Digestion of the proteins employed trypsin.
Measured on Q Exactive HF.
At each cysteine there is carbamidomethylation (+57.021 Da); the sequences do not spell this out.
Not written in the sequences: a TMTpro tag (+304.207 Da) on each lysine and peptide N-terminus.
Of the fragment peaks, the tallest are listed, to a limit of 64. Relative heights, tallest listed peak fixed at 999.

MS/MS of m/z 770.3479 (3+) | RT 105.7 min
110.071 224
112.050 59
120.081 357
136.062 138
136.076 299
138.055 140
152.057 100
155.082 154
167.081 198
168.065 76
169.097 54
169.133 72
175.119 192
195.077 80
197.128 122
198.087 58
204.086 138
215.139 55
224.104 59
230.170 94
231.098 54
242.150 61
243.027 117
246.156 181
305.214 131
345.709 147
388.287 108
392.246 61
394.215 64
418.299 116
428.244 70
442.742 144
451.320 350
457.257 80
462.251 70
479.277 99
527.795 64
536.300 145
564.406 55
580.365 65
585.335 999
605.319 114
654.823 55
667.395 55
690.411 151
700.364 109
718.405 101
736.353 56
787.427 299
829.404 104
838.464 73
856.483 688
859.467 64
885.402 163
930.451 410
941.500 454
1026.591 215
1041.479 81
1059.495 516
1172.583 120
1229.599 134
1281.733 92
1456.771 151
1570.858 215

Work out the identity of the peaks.
y1 175.119
y2 246.156
y5 585.335
y6 700.364
y7 829.404
y8 930.451
y9 1059.495
y10 1172.583
y11 1229.599
b1 392.246
b2 479.277
b3 536.300
y9-H2O 1041.479
y12-H2O++ 654.823
b4-H3PO4 605.319
b5-H3PO4 718.405
b6-H3PO4 885.402
whole tag 305.214

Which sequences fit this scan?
{"SSGS(+79.97)LS(+79.97)PGLETEDPLEAR": "almost certain, 99%"}

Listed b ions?
b1, b2 and b3.